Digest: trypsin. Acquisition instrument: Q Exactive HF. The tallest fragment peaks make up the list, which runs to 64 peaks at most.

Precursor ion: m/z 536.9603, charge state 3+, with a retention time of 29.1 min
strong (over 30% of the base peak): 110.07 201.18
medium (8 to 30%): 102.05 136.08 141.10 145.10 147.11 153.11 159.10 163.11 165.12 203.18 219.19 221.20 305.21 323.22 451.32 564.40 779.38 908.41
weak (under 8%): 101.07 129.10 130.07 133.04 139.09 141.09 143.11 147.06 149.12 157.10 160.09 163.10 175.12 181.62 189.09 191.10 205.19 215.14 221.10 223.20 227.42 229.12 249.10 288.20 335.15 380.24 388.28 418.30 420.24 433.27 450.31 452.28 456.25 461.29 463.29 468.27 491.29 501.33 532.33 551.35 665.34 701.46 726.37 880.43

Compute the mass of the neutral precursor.
Multiplying (m/z − 1.00728) by 3 gives a neutral mass of 1607.859 Da.

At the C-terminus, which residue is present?
Lysine, K.

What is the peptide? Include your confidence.
[iTRAQ8plex]-WC[Propionamide]NEHLK[iTRAQ8plex], 90%

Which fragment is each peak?
451.32: y1
564.40: y2
701.46: y3
491.29: b1
665.34: b2
779.38: b3
908.41: b4
463.29: a1
880.43: a4
102.05: imm(E)
110.07: imm(H)
305.21: tag ion

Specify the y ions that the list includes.
y1, y2 and y3.